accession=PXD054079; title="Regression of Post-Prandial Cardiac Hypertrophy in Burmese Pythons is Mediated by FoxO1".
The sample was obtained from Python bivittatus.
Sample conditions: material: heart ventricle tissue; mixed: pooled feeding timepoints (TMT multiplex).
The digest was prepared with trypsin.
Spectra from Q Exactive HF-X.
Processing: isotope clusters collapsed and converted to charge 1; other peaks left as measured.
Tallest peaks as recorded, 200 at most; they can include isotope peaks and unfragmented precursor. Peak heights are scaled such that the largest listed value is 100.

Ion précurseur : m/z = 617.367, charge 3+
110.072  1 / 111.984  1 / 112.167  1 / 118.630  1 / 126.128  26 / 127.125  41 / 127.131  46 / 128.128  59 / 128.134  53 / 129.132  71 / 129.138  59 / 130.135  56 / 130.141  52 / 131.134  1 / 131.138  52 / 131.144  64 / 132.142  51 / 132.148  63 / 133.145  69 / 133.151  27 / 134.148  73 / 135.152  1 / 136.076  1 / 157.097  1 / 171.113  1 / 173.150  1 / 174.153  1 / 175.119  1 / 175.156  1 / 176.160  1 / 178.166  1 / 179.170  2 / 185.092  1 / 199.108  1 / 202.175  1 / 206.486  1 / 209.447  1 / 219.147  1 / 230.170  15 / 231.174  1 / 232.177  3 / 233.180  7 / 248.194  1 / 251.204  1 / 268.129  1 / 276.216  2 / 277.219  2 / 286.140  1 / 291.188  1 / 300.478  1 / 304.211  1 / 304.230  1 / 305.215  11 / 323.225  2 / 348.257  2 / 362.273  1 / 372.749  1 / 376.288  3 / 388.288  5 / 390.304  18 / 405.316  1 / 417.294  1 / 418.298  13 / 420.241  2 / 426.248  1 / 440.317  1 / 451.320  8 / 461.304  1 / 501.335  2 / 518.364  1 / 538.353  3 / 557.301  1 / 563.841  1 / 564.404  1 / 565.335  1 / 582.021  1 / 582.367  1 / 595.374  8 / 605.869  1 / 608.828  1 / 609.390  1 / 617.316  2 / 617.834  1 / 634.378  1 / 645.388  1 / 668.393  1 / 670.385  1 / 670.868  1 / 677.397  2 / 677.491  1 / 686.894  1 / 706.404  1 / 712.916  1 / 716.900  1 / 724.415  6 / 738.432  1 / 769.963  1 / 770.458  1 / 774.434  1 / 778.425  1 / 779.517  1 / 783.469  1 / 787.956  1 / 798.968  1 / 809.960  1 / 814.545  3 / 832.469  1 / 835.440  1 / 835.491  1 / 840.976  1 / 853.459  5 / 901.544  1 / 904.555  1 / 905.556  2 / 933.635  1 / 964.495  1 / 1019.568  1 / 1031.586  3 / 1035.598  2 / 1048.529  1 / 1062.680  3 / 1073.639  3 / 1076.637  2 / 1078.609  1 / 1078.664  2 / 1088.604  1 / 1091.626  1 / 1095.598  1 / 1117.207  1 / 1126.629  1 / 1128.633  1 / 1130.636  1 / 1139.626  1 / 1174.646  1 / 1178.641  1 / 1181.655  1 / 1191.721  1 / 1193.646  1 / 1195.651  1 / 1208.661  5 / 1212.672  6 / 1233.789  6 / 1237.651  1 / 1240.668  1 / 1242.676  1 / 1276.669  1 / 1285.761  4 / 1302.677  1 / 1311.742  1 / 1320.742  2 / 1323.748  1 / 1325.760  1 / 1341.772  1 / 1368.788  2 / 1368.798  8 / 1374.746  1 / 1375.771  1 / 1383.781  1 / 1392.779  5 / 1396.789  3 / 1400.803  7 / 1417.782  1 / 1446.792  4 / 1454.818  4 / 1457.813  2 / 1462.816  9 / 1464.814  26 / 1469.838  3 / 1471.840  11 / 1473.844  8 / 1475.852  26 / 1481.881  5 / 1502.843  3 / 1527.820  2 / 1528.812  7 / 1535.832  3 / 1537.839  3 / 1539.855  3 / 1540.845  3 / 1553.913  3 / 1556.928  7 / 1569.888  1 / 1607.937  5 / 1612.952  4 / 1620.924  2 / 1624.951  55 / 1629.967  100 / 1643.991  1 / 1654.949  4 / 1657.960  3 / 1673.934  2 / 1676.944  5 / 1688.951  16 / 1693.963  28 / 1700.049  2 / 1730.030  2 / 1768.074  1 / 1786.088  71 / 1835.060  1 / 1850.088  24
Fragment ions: 451.320 y1, 538.353 y2, 595.374 y3, 724.415 y4, 853.459 y5, 1285.761 y6, 716.900 y7++, 418.298 b1, 565.335 b2, 563.841 b4++, 706.404 y4-H2O, 835.440 y5-H2O, 634.378 y6-H2O++, 1368.798 y7-CH4SO, 501.335 b2-CH4SO, 933.635 b3-CH4SO, 1062.680 b4-CH4SO, 1191.721 b5-CH4SO, 390.304 a1, 1850.088 prec, 305.215 cleaved tag, 126.128 reporter ion, 127.125 reporter ion, 127.131 reporter ion, 128.128 reporter ion, 128.134 reporter ion, 129.132 reporter ion, 129.138 reporter ion, 130.135 reporter ion, 130.141 reporter ion, 131.134 reporter ion, 131.138 reporter ion, 131.144 reporter ion, 132.142 reporter ion, 132.148 reporter ion, 133.145 reporter ion, 133.151 reporter ion, 134.148 reporter ion, 135.152 reporter ion
Possible sequences:
1) (tmtpro)-IM(ox)K(tmtpro)EEGSK(tmtpro), 90%
Chemical formula: C62[13C]21H143N13[15N]6O24S; Share of listed intensity explained: 62%; Bond coverage: 7 of 7; Observed mass: 1849.079 Da; Residues whose order the peaks leave open: none